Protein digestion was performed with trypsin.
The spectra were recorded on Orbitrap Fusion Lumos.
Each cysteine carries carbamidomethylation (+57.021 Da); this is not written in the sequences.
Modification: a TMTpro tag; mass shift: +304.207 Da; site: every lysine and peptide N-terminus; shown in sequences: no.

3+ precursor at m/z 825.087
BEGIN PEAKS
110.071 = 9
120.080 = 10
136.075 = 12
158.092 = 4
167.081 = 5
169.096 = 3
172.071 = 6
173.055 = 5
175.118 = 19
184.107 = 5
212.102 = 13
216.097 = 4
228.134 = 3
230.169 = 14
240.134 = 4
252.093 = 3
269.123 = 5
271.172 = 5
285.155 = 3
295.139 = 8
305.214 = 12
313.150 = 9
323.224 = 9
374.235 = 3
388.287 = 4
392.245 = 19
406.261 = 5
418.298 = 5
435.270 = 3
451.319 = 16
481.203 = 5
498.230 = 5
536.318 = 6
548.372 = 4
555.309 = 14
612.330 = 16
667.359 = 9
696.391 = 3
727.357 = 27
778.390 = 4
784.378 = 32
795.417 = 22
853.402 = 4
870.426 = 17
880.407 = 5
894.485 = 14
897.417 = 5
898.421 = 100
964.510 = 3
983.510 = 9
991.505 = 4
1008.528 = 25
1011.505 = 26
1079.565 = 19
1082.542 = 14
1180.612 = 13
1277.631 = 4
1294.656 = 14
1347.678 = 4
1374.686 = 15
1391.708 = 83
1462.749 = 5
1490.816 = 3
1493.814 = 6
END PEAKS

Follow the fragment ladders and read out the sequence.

From precursor m/z 825.087 and charge 3+, the neutral mass comes to 2472.239 Da.

y series from the C-terminal end, starting value H2O + H+ (19.018):
y1 175.118: +156.100 = R
y3 435.270: +260.152 = a gap that could be F + L/I
y4 536.318: +101.048 = T
y5 667.359: +131.041 = M
y6 795.417: +128.058 = Q
y7 894.485: +99.068 = V
y8 1008.528: +114.043 = N
y9 1079.565: +71.037 = A
y10 1180.612: +101.047 = T
y11 1294.656: +114.044 = N
y12 1391.708: +97.052 = P
y13 1462.749: +71.041 = A
Last y -> MH+ (whole peptide): 1010.50 = residues left unassigned

Starting from a proton (1.007), the b series reads from the N-terminus:
b1 392.245: +391.238 = S with the terminal +304.21
b2 555.309: +163.064 = Y
b3 612.330: +57.021 = G
b4 727.357: +115.027 = D
b5 784.378: +57.021 = G
b6 898.421: +114.043 = N
b7 1011.505: +113.084 = L/I
b8 1082.542: +71.037 = A

Reading, N- to C-terminus: SYGDGNLAPNTANVQMT<gap 260.152>R (unresolved stretches are given as masses). Read L as L or I.

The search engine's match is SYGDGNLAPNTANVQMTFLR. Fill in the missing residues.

- FL: calculated 260.152, observed 260.152
The whole peptide comes to 2472.239 Da, against 2472.239 measured.

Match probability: 0.99
What each peak is: 175.12 = y1, 435.27 = y3, 536.32 = y4, 667.36 = y5, 795.42 = y6, 894.49 = y7, 1008.53 = y8, 1079.57 = y9, 1180.61 = y10, 1294.66 = y11, 1391.71 = y12, 1462.75 = y13, 392.25 = b1, 555.31 = b2, 612.33 = b3, 727.36 = b4, 784.38 = b5, 898.42 = b6, 1011.51 = b7, 1082.54 = b8, 158.09 = y1-NH3, 778.39 = y6-NH3, 991.51 = y8-NH3, 1277.63 = y11-NH3, 1374.69 = y12-NH3, 880.41 = b6-H2O, 870.43 = a6, 983.51 = a7, 169.10 = internal AP, 172.07 = internal GN, 173.06 = internal GD, 184.11 = internal PN-CO, 212.10 = internal PN, 216.10 = internal NT, 228.13 = internal NL, 285.16 = internal GNL, 295.14 = internal PNT-H2O, 313.15 = internal PNT, 498.23 = internal PNTAN, 120.08 = immonium F, 136.08 = immonium Y, 305.21 = cleaved tag